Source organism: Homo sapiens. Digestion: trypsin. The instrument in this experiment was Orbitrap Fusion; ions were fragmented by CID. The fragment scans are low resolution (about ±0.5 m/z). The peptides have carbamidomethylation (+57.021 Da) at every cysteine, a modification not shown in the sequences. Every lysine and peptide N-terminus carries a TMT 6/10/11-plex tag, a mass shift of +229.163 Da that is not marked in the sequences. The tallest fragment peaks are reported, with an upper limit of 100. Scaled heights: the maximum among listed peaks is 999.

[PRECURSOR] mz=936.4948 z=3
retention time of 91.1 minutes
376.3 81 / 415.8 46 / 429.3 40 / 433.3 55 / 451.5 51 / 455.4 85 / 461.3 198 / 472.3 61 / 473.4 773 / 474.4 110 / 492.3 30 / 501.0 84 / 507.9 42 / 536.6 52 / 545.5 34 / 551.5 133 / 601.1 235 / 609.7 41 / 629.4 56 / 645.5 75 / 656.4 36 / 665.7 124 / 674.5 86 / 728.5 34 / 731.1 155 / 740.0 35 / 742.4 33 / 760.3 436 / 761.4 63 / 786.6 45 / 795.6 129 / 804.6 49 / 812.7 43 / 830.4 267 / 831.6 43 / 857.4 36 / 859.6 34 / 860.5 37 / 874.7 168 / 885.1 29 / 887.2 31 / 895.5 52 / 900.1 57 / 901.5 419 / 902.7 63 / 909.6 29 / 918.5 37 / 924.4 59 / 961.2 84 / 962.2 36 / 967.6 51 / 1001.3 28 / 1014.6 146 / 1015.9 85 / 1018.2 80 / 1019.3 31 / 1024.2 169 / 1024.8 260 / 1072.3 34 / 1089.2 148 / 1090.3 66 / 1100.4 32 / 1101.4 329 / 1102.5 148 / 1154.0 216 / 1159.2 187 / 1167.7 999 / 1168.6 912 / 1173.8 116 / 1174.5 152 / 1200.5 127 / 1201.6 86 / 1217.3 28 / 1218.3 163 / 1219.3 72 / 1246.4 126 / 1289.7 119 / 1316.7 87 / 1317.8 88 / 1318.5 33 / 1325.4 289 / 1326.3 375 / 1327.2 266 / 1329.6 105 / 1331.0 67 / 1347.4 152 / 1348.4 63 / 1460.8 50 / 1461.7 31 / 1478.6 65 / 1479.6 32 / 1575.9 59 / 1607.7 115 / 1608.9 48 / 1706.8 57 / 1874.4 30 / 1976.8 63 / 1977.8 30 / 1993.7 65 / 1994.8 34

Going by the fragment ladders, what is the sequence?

The precursor is at m/z 936.4948, its charge is 3+, and its neutral mass is 2806.463 Da.

The y series is read from the C-terminus and starts from water plus a proton (19.018):
y1 376.3: +357.3 = K(+229.16)
y2 473.4: +97.1 = P
y3 830.4: +357.0 = K(+229.16)
y4 901.5: +71.1 = A
y5 1014.6: +113.1 = L/I
y6 1101.4: +86.8 = S
y7 1200.5: +99.1 = V
y8 1329.6: +129.1 = E
y9 1460.8: +131.2 = M
Intact peptide (MH+) less the final y ion: 1346.7 = a stretch that the mass alone does not identify

b ladder, read from the N-terminal end, beginning with a proton (1.007):
b ion 461.3: +460.3 = a gap, perhaps A + C(+57.02), after taking off the terminal +229.16
b ion 760.3: +299.0 = a gap, perhaps L/I + W
b ion 961.2: +200.9 = a gap, perhaps N + S
b ion 1018.2: +57.0 = G
b ion 1089.2: +71.0 = A
b ion 1218.3: +129.1 = E
b ion 1347.4: +129.1 = E
b ion 1478.6: +131.2 = M
b ion 1607.7: +129.1 = E

Putting the steps together: <gap 460.3><gap 299.0><gap 200.9>GAEEMEVSLAKPK. This is not a full sequence. Read L as L or I.

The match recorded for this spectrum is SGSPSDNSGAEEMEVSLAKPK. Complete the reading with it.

- [+229.1629]-SGS: calculated 460.248, observed 460.3
- PSD: calculated 299.112, observed 299.0
- NS: calculated 201.075, observed 200.9
Peptide mass: 2806.463 Da (calculated).

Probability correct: 99%
Assignments:
y1 376.3
y3^2 415.8
b3 461.3
y2 473.4
y2 iso1 474.4
y5^2 507.9
y6^2 551.5
b11^2 609.7
b12^2 674.5
y9^2 or b13-H2O^2 731.1
b6 760.3
b6 iso1 761.4
y10^2 795.6
y3 830.4
y3 iso1 831.6
y12^2 895.5
y4 901.5
y4 iso1 902.7
b8 961.2
b8 iso1 962.2
y14^2 967.6
b9-NH3 1001.3
y5 1014.6
y15-NH3^2 or y15-H2O^2 1015.9
b9 1018.2
b9 iso1 1019.3
y15^2 1024.8
b10 1089.2
b10 iso1 1090.3
y6 1101.4
y6 iso1 1102.5
b19-H2O^2 1159.2
b19^2 1167.7
y18^2 1174.5
y7 1200.5
y7 iso1 1201.6
b11 1218.3
b11 iso1 1219.3
y20^2 1246.4
y8 1329.6
b12 1347.4
b12 iso1 1348.4
y9 1460.8
y9 iso1 1461.7
b13 1478.6
b13 iso1 1479.6
b14 1607.7